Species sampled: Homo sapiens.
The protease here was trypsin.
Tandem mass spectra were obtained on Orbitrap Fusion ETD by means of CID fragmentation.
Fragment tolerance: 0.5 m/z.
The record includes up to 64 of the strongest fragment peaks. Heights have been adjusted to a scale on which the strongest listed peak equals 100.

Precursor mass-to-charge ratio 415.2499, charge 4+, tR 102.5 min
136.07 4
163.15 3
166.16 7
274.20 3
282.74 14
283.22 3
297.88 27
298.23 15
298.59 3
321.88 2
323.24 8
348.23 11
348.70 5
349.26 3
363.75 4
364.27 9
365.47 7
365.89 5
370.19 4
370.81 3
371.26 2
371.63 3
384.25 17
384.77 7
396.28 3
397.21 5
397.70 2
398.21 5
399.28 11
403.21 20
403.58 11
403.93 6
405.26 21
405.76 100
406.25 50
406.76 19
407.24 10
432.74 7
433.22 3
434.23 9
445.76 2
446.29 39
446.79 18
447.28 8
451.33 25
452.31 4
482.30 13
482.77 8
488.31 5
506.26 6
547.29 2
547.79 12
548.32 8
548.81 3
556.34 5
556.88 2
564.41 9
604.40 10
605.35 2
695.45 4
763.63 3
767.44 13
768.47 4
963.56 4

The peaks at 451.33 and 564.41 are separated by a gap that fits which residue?
The gap comes to 113.08. The residue that fits is leucine or isoleucine (L/I), residue mass 113.08.

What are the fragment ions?
y1 at 451.33, y2 at 564.41, y2 2+ at 282.74, y3 at 695.45, y3 2+ at 348.23, y4 2+ at 397.70, y5 2+ at 446.29, y7 2+ at 556.34, b1 at 434.23, b4 at 767.44, b4 2+ at 384.25, b5 2+ at 432.74, b6 at 963.56, b6 2+ at 482.30, b7 2+ at 547.79, a1 at 406.25, b3 or b8 2+ at 604.40, immonium Y at 136.07, y1 13C at 452.31, b4 13C at 768.47

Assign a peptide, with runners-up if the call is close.
[iTRAQ8plex]-EIGYPVMIK[iTRAQ8plex] - 0.99

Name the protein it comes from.
Propionyl-CoA carboxylase alpha chain, mitochondrial (PCCA, P05165), residues 211 to 219.

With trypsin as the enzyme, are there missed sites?
Zero.

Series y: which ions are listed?
y1, y2, y3, y4, y5 and y7.